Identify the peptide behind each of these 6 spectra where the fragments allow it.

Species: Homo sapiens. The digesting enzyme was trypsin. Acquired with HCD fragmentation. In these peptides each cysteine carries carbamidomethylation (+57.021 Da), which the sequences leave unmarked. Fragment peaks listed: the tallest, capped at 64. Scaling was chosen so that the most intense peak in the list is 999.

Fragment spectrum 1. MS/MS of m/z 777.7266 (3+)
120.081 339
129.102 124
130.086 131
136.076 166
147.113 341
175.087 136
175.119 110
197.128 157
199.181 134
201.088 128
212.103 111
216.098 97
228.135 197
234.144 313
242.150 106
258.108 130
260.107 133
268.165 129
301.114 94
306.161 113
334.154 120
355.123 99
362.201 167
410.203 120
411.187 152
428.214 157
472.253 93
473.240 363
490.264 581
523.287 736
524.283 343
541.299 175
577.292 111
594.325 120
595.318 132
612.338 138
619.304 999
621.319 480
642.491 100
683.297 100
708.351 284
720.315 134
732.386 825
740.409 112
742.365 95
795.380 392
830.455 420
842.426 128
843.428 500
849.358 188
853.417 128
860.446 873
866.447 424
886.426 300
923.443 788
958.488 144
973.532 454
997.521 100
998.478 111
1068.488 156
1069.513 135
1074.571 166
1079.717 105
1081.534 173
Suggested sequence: EALNLAQMQEQTLQLEQQSK at M+1
Confidence: fairly confident, 90%
Monoisotopic mass: 2329.1584 Da | Matched intensity: 56% | Bonds covered: 13 of 19
Fragment assignments:
120.081 339 ?
129.102 124 y1-H2O
130.086 131 y1-NH3
136.076 166 ?
147.113 341 y1
175.087 136 ?
175.119 110 ?
197.128 157 ?
199.181 134 ?
201.088 128 b2
212.103 111 ?
216.098 97 int. QS
228.135 197 int. LN
234.144 313 y2
242.150 106 int. LQ
258.108 130 int. QE
260.107 133 int. QM
268.165 129 ?
301.114 94 ?
306.161 113 ?
334.154 120 ?
355.123 99 ?
362.201 167 y3
410.203 120 b4-H2O
411.187 152 b4-NH3
428.214 157 b4
472.253 93 y4-H2O
473.240 363 y4-NH3
490.264 581 y4
523.287 736 b5-H2O
524.283 343 ?
541.299 175 b5
577.292 111 ?
594.325 120 b6-H2O
595.318 132 ?
612.338 138 b6
619.304 999 y5
621.319 480 ?
642.491 100 ?
683.297 100 ?
708.351 284 ?
720.315 134 ?
732.386 825 y6
740.409 112 ?
742.365 95 ?
795.380 392 ?
830.455 420 ?
842.426 128 ?
843.428 500 y7-NH3
849.358 188 ?
853.417 128 b8-H2O
860.446 873 y7
866.447 424 ?
886.426 300 y15-H2O++
923.443 788 ?
958.488 144 ?
973.532 454 y8
997.521 100 ?
998.478 111 ?
1068.488 156 ?
1069.513 135 ?
1074.571 166 y9
1079.717 105 ?
1081.534 173 ?

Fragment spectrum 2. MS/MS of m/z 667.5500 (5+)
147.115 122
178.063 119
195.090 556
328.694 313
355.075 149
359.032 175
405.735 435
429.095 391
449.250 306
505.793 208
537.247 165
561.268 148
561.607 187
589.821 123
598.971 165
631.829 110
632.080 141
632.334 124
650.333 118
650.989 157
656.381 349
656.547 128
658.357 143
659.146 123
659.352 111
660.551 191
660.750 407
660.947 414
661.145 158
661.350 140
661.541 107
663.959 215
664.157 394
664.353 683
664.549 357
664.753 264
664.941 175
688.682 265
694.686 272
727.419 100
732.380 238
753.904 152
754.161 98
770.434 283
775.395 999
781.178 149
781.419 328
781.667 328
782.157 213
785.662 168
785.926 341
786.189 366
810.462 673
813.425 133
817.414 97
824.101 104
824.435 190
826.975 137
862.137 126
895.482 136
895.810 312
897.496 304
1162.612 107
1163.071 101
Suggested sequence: GHQDVITLDHAYHGHLSSLIEISPYKFQK
Confidence: fairly confident, 90%
Monoisotopic mass: 3332.6942 Da | Matched intensity: 48% | Bonds covered: 12 of 28
Fragment assignments:
147.115 122 y1
178.063 119 ?
195.090 556 b2
328.694 313 ?
355.075 149 ?
359.032 175 ?
405.735 435 y6++
429.095 391 ?
449.250 306 y7++
505.793 208 y8++
537.247 165 b5
561.268 148 b15+++
561.607 187 b15+++ isotope
589.821 123 ?
598.971 165 b16+++
631.829 110 ?
632.080 141 ?
632.334 124 ?
650.333 118 b6
650.989 157 ?
656.381 349 ?
656.547 128 ?
658.357 143 ?
659.146 123 ?
659.352 111 ?
660.551 191 ?
660.750 407 ?
660.947 414 ?
661.145 158 ?
661.350 140 ?
661.541 107 ?
663.959 215 precursor-H2O^5
664.157 394 precursor-H2O^5 isotope
664.353 683 int. PYKFQ
664.549 357 ?
664.753 264 ?
664.941 175 ?
688.682 265 ?
694.686 272 b19+++
727.419 100 ?
732.380 238 b20+++
753.904 152 ?
754.161 98 ?
770.434 283 y13++
775.395 999 b21+++
781.178 149 ?
781.419 328 ?
781.667 328 ?
782.157 213 ?
785.662 168 ?
785.926 341 ?
786.189 366 ?
810.462 673 y6
813.425 133 ?
817.414 97 ?
824.101 104 y21+++
824.435 190 y21+++ isotope
826.975 137 y14++
862.137 126 ?
895.482 136 y23+++
895.810 312 y23+++ isotope
897.496 304 y7
1162.612 107 ?
1163.071 101 ?

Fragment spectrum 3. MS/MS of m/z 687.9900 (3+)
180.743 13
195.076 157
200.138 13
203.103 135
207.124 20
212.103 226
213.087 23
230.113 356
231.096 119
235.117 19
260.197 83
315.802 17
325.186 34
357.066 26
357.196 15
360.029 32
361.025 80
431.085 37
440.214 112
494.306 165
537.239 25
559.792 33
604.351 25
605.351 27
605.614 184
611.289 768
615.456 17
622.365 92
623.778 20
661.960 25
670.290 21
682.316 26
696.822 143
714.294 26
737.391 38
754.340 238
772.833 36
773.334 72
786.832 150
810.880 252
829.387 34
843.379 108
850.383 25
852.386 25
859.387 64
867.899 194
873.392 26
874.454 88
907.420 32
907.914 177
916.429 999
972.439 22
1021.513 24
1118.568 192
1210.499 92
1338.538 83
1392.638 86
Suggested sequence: TQPNLDNCPFHDQPHLK at M+1
Confidence: fairly confident, 90%
Monoisotopic mass: 2059.9534 Da | Matched intensity: 72% | Bonds covered: 12 of 16
Fragment assignments:
180.743 13 ?
195.076 157 ?
200.138 13 ?
203.103 135 ?
207.124 20 int. PH-CO
212.103 226 b2-H2O
213.087 23 b2-NH3
230.113 356 b2
231.096 119 ?
235.117 19 int. PH
260.197 83 y2
315.802 17 ?
325.186 34 int. PNL
357.066 26 ?
357.196 15 ?
360.029 32 ?
361.025 80 ?
431.085 37 ?
440.214 112 int. PNLD
494.306 165 y4
537.239 25 ?
559.792 33 y9++
604.351 25 ?
605.351 27 ?
605.614 184 ?
611.289 768 y15+++
615.456 17 ?
622.365 92 y5
623.778 20 ?
661.960 25 ?
670.290 21 ?
682.316 26 ?
696.822 143 y11++
714.294 26 ?
737.391 38 y6
754.340 238 y12++
772.833 36 ?
773.334 72 ?
786.832 150 ?
810.880 252 y13++
829.387 34 ?
843.379 108 ?
850.383 25 ?
852.386 25 ?
859.387 64 y14-NH3++
867.899 194 y14++
873.392 26 ?
874.454 88 y7
907.420 32 y15-H2O++
907.914 177 y15-NH3++
916.429 999 y15++
972.439 22 ?
1021.513 24 y8
1118.568 192 y9
1210.499 92 ?
1338.538 83 ?
1392.638 86 y11

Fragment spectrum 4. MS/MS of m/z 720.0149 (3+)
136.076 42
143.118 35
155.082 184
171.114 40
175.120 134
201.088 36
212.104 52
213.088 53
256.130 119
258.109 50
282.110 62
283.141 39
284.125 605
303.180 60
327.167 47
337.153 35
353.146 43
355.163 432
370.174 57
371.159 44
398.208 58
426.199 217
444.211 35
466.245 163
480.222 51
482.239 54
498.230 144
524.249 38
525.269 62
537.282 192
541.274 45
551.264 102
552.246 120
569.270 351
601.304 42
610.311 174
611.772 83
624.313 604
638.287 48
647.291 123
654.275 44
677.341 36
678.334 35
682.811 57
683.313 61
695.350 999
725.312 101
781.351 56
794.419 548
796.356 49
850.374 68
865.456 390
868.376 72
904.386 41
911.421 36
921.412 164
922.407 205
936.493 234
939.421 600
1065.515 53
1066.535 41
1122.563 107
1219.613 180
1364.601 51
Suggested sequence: SPNAGAAPDSAPGQ[Deamidated]AAVASAYQR
Confidence: confident, 99%
Monoisotopic mass: 2157.0087 Da | Matched intensity: 87% | Bonds covered: 16 of 22
Fragment assignments:
136.076 42 Imm-Y
143.118 35 int. AV-CO
155.082 184 int. PG
171.114 40 int. AV
175.120 134 y1
201.088 36 int. Q[Deamidated]A
212.104 52 int. PN
213.088 53 int. PD
256.130 119 int. SAP
258.109 50 int. GQ[Deamidated]A
282.110 62 b3-NH3
283.141 39 int. PNA
284.125 605 int. APD
303.180 60 y2
327.167 47 ?
337.153 35 ?
353.146 43 b4-NH3
355.163 432 int. AAPD
370.174 57 b4
371.159 44 int. APDS
398.208 58 ?
426.199 217 int. PGQ[Deamidated]AA
444.211 35 ?
466.245 163 y3
480.222 51 b6-H2O
482.239 54 int. PNAGAA
498.230 144 b6
524.249 38 ?
525.269 62 int. PGQ[Deamidated]AAV
537.282 192 y4
541.274 45 a7
551.264 102 b7-H2O
552.246 120 b7-NH3
569.270 351 b7
601.304 42 y12-H2O++
610.311 174 y12++
611.772 83 ?
624.313 604 y5
638.287 48 ?
647.291 123 ?
654.275 44 ?
677.341 36 y6-H2O
678.334 35 ?
682.811 57 ?
683.313 61 ?
695.350 999 y6
725.312 101 ?
781.351 56 b9
794.419 548 y7
796.356 49 ?
850.374 68 b10-H2O
865.456 390 y8
868.376 72 b10
904.386 41 ?
911.421 36 a11
921.412 164 b11-H2O
922.407 205 ?
936.493 234 y9
939.421 600 b11
1065.515 53 ?
1066.535 41 ?
1122.563 107 y11
1219.613 180 y12
1364.601 51 b16

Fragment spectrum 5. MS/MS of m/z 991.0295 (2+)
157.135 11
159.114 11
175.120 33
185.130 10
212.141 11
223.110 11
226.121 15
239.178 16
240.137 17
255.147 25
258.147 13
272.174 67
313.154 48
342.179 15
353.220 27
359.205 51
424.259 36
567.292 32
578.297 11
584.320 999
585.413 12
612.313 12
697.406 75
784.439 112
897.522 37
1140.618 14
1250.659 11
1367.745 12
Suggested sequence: GDSVALAVQN[Deamidated]QLSIPQSPR
Confidence: tentative, 55%
Runners-up: GDSVALAVQNQ[Deamidated]LSIPQSPR, tentative, 40%
Fragment assignments, taking the likeliest candidate:
157.135 11 int. AL-CO
159.114 11 ?
175.120 33 y1
185.130 10 int. AL
212.141 11 ?
223.110 11 ?
226.121 15 int. PQ
239.178 16 ?
240.137 17 int. SVA-H2O
255.147 25 y2-NH3
258.147 13 int. SVA
272.174 67 y2
313.154 48 int. PQS
342.179 15 y3-NH3
353.220 27 ?
359.205 51 y3
424.259 36 ?
567.292 32 y5-NH3
578.297 11 ?
584.320 999 y5
585.413 12 ?
612.313 12 ?
697.406 75 y6
784.439 112 y7
897.522 37 y8
1140.618 14 y10
1250.659 11 y11-H2O
1367.745 12 y12

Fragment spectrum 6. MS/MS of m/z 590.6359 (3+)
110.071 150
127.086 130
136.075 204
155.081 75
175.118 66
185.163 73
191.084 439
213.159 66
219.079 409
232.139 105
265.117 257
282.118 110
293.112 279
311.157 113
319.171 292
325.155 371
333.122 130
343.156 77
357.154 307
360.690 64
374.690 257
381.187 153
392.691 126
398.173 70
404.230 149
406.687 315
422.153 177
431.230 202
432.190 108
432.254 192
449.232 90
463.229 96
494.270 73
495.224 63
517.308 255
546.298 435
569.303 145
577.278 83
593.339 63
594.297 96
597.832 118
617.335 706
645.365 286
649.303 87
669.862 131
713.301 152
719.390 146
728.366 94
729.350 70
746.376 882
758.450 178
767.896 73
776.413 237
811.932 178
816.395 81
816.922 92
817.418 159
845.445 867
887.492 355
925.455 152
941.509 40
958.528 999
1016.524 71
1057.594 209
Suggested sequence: M[Oxidation]ANVGSHVLVEANLSGR
Confidence: confident, 99%
Monoisotopic mass: 1768.8890 Da | Matched intensity: 67% | Bonds covered: 15 of 16
Fragment assignments:
110.071 150 Imm-H
127.086 130 ?
136.075 204 ?
155.081 75 b2-CH4SO
175.118 66 y1
185.163 73 int. VL-CO
191.084 439 a2
213.159 66 int. VL
219.079 409 b2
232.139 105 y2
265.117 257 ?
282.118 110 int. GSH
293.112 279 ?
311.157 113 ?
319.171 292 y3
325.155 371 ?
333.122 130 b3
343.156 77 ?
357.154 307 b7++
360.690 64 ?
374.690 257 ?
381.187 153 int. VGSH
392.691 126 ?
398.173 70 b8-NH3++
404.230 149 ?
406.687 315 b8++
422.153 177 ?
431.230 202 ?
432.190 108 b4
432.254 192 y4
449.232 90 ?
463.229 96 b9++
494.270 73 ?
495.224 63 ?
517.308 255 ?
546.298 435 y5
569.303 145 precursor-CH4SO+++
577.278 83 ?
593.339 63 ?
594.297 96 ?
597.832 118 y11++
617.335 706 y6
645.365 286 ?
649.303 87 b7-CH4SO
669.862 131 y13++
713.301 152 b7
719.390 146 y14++
728.366 94 y7-H2O
729.350 70 y7-NH3
746.376 882 y7
758.450 178 ?
767.896 73 y15-NH3++
776.413 237 y15++
811.932 178 y16++
816.395 81 ?
816.922 92 ?
817.418 159 ?
845.445 867 y8
887.492 355 ?
925.455 152 b9
941.509 40 y9-NH3
958.528 999 y9
1016.524 71 ?
1057.594 209 y10